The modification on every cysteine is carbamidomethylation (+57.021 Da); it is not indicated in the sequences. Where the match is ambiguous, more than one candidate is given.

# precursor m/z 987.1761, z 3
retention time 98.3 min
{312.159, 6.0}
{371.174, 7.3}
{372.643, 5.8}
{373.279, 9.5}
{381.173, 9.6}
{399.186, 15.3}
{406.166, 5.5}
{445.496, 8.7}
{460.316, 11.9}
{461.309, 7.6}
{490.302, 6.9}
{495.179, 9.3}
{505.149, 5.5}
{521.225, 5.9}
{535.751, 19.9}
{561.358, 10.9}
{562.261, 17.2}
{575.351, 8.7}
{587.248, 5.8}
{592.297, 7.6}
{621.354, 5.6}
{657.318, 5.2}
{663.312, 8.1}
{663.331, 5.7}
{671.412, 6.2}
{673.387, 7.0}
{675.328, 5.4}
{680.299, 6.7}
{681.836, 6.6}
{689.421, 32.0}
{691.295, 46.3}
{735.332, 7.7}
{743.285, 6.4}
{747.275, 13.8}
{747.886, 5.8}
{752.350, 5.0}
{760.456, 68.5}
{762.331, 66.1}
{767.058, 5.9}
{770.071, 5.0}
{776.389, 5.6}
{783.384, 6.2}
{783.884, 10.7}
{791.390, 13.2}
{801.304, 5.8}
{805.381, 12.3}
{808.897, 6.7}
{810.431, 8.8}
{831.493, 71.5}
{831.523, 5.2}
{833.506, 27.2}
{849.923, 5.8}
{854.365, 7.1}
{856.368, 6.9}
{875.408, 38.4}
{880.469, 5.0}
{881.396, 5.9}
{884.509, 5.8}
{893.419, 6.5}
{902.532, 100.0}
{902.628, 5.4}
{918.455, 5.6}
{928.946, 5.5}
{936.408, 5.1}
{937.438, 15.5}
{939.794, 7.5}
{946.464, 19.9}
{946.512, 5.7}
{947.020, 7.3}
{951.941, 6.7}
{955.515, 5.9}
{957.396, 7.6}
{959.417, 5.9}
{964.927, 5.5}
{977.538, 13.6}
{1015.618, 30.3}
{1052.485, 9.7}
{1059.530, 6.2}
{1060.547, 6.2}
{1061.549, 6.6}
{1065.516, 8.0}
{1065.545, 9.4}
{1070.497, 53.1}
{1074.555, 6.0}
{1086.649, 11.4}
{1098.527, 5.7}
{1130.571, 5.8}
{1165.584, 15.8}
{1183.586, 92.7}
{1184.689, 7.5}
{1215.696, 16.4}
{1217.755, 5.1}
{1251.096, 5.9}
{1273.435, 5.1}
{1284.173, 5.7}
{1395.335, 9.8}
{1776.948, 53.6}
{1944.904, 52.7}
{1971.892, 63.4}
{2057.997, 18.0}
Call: LTCPDCPLLLPVDSYEAIAAAQTSLLK (almost certain)
Mods: only the fixed ones
Molecular formula: C131H215N31O42S2
Calculated monoisotopic mass: 2958.5082 Da
Precursor error: -0.6 ppm
Intensity explained: 52%
Observed mass: 2958.506 Da
Residues whose order the peaks leave open: L1-D5, P7-L9, P11-Y15, L25-K27
Ion assignments:
m/z 371.174: int(CPL)
m/z 373.279: y3
m/z 399.186: int(PVDS)
m/z 460.316: y4
m/z 561.358: y5
m/z 587.248: b5
m/z 671.412: y6-18
m/z 689.421: y6
m/z 691.295: int(PVDSYE)
m/z 747.275: b6
m/z 760.456: y7
m/z 831.493: y8
m/z 880.469: y17-17^2
m/z 884.509: y9-18
m/z 902.532: y9
m/z 1015.618: y10
m/z 1052.485: b9-18
m/z 1070.497: b9
m/z 1086.649: y11
m/z 1165.584: b10-18
m/z 1183.586: b10
m/z 1215.696: y12
m/z 1284.173: y24-18^2
m/z 1776.948: y17
m/z 1944.904: b17
m/z 2057.997: b18

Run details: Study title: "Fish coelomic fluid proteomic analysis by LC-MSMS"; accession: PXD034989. Cleavage enzyme: trypsin. Measured on timsTOF Pro.